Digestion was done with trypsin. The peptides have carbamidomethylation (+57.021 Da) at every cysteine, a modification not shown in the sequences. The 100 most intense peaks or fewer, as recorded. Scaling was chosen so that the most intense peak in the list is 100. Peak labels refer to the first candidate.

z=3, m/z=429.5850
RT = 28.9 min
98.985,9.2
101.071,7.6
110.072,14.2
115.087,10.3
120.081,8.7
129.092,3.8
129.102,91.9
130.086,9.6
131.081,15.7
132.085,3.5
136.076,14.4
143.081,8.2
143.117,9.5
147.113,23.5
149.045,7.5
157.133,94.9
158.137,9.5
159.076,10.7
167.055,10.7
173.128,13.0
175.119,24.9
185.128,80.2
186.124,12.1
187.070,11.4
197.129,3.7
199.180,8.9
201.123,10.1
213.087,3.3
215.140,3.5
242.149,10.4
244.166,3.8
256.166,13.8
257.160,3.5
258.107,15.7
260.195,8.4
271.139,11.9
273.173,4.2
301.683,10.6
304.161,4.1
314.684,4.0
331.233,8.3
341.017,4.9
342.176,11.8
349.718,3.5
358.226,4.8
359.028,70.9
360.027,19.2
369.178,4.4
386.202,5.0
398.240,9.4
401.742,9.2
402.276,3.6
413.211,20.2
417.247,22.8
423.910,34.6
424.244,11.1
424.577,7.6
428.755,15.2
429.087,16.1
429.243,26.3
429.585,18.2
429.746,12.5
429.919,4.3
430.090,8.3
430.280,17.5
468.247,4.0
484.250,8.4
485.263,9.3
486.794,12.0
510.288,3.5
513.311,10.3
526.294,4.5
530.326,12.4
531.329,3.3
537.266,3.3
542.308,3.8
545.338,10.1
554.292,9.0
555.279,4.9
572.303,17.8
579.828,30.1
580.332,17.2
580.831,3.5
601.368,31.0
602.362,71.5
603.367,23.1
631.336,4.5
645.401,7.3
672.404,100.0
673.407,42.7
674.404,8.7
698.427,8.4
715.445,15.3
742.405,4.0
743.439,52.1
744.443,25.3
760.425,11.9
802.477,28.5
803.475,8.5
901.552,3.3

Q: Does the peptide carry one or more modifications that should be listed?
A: No reportable modification.

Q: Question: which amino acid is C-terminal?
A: R = arginine.

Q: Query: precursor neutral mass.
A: Subtract 1.00728 from the m/z and multiply the result by 3: 1285.733 Da.

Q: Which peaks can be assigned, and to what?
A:
- y1, 175.12
- y2, 304.16
- y3, 417.25
- y4, 545.34
- y4++, 273.17
- y5, 602.36
- y5++, 301.68
- y6, 715.45
- y6++, 358.23
- y7, 802.48
- y7++, 401.74
- y8, 901.55
- y9++, 486.79
- y11++, 579.83
- b2, 186.12
- b4, 386.20
- b6, 572.30
- b8, 742.41
- y10-H2O++, 542.31
- b4-NH3, 369.18
- b5-NH3, 468.25
- b6-H2O, 554.29
- b6-NH3, 555.28
- precursor-NH3+++, 423.91
- precursor+++, 429.59
- int GEA, 258.11
- precursor-NH3+++ iso1, 424.24
- precursor-NH3+++ iso2, 424.58
- precursor+++ iso1, 429.92
- y11++ iso1, 580.33
- y11++ iso2, 580.83
- y5 iso1, 603.37
- y7 iso1, 803.48

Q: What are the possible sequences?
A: KGEAVSIGKLER
Reliability: very strong

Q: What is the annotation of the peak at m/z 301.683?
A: m/z 301.683 represents y5++, namely the last 5 residues (GKLER), charge 2+.

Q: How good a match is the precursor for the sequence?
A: Calc. m/z 429.5857, error -1.7 ppm.

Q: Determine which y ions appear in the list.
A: y1, y2, y3, y4, y5, y6, y7, y8, y9 and y11.

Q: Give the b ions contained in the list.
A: b2, b4, b6 and b8.